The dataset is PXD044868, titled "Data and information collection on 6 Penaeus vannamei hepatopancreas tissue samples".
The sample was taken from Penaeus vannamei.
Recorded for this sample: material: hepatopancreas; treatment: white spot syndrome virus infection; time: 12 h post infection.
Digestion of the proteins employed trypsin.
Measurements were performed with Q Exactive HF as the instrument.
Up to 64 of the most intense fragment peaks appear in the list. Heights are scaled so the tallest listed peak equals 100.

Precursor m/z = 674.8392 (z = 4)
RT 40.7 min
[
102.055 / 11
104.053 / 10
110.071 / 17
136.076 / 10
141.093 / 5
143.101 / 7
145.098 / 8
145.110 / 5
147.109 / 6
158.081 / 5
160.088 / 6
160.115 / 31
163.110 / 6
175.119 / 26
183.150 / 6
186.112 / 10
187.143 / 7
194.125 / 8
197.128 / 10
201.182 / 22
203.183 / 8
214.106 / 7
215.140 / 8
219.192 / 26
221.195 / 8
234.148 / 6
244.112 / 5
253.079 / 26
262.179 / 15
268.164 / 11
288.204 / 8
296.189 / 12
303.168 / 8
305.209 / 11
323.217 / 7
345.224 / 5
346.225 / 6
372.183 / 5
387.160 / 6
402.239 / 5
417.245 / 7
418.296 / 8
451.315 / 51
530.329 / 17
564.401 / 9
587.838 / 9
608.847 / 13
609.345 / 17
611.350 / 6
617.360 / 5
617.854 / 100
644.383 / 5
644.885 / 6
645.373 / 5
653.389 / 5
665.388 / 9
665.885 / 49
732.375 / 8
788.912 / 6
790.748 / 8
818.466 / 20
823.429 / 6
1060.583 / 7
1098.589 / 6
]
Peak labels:
- 451.315: y1
- 564.401: y2
- 732.375: y11(2+)
- 788.912: y12(2+)
- 215.140: b2
- 197.128: b2-H2O
- 268.164: b3-H2O
- 187.143: a2
- 102.055: Imm-E
- 104.053: Imm-M
- 110.071: Imm-H
- 305.209: cleaved tag
Top hit: ITAVTTSGEEMIGDGHFAGEEIK[+304.2054] [60%]; or something unlisted [40%]
Observed mass: 2695.328 Da